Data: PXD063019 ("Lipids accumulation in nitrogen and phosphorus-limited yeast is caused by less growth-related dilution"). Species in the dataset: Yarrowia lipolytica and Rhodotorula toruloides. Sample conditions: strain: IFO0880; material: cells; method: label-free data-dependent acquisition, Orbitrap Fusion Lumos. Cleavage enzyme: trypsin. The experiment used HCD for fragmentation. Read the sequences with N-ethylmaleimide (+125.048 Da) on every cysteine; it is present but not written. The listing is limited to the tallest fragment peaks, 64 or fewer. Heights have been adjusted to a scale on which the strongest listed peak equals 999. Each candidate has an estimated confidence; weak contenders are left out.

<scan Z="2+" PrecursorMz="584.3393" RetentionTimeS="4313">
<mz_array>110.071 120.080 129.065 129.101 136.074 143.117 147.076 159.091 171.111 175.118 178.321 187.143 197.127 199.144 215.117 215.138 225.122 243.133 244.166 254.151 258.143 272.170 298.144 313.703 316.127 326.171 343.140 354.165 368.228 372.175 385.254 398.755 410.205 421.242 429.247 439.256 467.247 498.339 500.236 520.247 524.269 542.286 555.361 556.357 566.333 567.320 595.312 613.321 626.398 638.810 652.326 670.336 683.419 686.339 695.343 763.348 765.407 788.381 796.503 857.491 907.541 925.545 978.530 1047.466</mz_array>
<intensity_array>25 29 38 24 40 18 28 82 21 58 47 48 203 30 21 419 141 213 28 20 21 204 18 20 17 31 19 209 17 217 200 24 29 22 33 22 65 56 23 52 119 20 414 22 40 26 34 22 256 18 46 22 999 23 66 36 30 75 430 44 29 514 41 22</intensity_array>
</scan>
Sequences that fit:
  EIELGAGILPR, probability 99%
Modifications: none
Molecular formula: C52H90N14O16
Bond coverage: 9 of 10
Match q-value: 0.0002
Neutral mass: 1166.664 Da
Order not fixed by the main ion series: E1-I2
Identified fragments: 129.065 (internal-GA), 143.117 (internal-LG-CO), 171.111 (internal-LG), 175.118 (y1), 215.138 (a2), 225.122 (b2-H2O), 243.133 (b2), 272.170 (y2), 313.703 (y6++), 354.165 (b3-H2O), 368.228 (y3-NH3), 372.175 (b3), 385.254 (y3), 398.755 (y8++), 467.247 (b4-H2O), 498.339 (y4), 524.269 (b5-H2O), 542.286 (b5), 555.361 (y5), 595.312 (b6-H2O), 613.321 (b6), 626.398 (y6), 652.326 (b7-H2O), 670.336 (b7), 683.419 (y7), 765.407 (b8-H2O), 796.503 (y8), 907.541 (y9-H2O), 925.545 (y9)